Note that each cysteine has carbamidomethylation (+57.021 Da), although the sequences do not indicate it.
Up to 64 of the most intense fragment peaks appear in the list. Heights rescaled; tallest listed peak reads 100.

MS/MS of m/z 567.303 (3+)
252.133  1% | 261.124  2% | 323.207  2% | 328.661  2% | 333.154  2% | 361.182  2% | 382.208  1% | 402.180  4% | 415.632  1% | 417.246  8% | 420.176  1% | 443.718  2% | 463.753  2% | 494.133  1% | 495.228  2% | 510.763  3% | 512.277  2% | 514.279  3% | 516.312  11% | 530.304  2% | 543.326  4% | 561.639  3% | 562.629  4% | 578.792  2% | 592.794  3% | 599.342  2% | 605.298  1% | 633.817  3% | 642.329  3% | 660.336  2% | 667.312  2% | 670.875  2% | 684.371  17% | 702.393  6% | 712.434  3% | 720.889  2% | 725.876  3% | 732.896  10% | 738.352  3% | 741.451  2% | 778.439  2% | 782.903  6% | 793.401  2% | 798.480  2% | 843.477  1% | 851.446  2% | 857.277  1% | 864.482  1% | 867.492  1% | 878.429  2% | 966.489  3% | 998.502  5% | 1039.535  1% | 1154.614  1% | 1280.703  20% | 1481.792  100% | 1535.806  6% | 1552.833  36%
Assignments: 417.246 = y3 +LER, 516.312 = y4 +V, 702.393 = y5 +W, 514.279 = y8++ +PDL, 1280.703 = y10 +PR, 684.371 = y11++ +S, 1481.792 = y12 +N, 1552.833 = y13 +A, 333.154 = b3 +FAN, 998.502 = b9, 592.794 = b10++ +W, 642.329 = b11++ +V, 1535.806 = y13-NH3, 402.180 = b4-H2O, 328.661 = b6-NH3++, 633.817 = b11-NH3++
Hits: {"FANSPRPDLWVLER": "99%"}
Chemical formula: C78H118N22O21

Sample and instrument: Material from Homo sapiens was analysed. Proteolysis: trypsin. The instrument was timsTOF Pro. Multiply charged fragments may be listed at their singly charged m/z, since the data were charge-deconvoluted.